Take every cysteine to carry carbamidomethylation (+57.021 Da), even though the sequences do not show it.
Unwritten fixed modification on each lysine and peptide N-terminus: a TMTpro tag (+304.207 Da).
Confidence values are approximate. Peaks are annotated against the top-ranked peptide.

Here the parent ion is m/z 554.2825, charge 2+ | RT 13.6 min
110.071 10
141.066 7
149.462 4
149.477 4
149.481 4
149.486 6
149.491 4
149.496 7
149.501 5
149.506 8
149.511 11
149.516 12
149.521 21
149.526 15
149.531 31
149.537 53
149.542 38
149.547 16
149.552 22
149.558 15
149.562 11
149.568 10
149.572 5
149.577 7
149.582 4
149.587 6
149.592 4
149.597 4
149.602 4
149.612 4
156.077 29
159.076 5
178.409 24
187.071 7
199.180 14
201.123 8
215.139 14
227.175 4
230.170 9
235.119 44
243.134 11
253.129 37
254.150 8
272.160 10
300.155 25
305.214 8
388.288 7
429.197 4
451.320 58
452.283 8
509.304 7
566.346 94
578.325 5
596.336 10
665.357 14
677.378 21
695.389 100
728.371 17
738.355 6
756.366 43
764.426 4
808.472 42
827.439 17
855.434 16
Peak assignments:
156.08 y1
253.13 y2
452.28 b1
509.30 b2
596.34 b3
756.37 b4
855.43 b5
235.12 y2-H2O
578.33 b3-H2O
738.36 b4-H2O
728.37 a4
827.44 a5
110.07 H immonium
305.21 tag ion
Suggested sequence: FGSCVPH [confident]
Formula: C43[13C]7H75N11[15N]2O13S
Theoretical neutral mass: 1106.5504 Da
Precursor mass error: +0.1 ppm
Intensity explained: 24%
Precursor neutral mass: 1106.550 Da
Termini: one end was not made by the enzyme

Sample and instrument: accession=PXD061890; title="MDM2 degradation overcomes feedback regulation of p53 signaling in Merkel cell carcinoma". Species: Homo sapiens. The sample was digested using trypsin. The instrument was Orbitrap Fusion Lumos, and the fragmentation method was HCD.